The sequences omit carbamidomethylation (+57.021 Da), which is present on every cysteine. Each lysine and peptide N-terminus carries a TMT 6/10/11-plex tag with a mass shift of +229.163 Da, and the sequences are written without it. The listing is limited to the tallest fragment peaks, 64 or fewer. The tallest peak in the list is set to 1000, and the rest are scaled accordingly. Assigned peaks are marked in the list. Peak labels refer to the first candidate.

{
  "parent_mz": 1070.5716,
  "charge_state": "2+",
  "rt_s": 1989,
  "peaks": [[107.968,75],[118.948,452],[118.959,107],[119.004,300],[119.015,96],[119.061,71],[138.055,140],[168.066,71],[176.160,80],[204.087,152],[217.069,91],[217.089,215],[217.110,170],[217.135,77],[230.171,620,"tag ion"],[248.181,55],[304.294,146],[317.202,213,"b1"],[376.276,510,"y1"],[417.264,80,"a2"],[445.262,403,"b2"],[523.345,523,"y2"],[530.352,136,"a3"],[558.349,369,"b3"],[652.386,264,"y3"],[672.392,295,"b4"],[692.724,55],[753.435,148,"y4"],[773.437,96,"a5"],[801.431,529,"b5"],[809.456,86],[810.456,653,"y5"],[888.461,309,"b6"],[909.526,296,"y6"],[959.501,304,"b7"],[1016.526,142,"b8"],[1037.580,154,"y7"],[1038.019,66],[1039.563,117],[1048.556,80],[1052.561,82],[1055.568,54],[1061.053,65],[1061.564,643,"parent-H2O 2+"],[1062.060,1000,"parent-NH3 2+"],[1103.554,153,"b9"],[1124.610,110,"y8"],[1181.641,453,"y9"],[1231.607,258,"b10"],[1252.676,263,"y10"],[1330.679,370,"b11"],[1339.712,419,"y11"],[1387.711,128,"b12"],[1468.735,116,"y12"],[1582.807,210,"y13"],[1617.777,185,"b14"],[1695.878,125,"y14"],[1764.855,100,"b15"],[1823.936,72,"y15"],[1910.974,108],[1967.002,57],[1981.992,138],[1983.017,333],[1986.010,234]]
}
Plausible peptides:
* SQLNESAGSQVGTEFK, 99%
Chemical formula: C86[13C]8H152N22[15N]2O32
Monoisotopic mass: 2139.1214 Da
Share of listed intensity explained: 74%
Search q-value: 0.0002
From protein: E3 SUMO-protein ligase RanBP2 (Ranbp2, A0A8I5YC36)
Protein positions: 1701-1716
Taxon: Rattus norvegicus
Order not shown by the fragments: none

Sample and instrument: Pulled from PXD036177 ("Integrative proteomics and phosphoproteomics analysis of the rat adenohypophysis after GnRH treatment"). Sample source (organism): Rattus norvegicus. Adenohypophysis lysed in 8 M urea, reduced, alkylated, trypsin digested, TMT labelled, high-pH reverse-phase fractionated, IMAC phosphopeptide enrichment; EASY-nLC 1200 nanoLC coupled to Q Exactive HF-X, DDA, MaxQuant. Conditions of this sample: material: adenohypophysis; multiplexed conditions: negative control and GnRH (gonadorelin) treated. The enzyme used for digestion was trypsin. For these spectra the fragmentation method was HCD.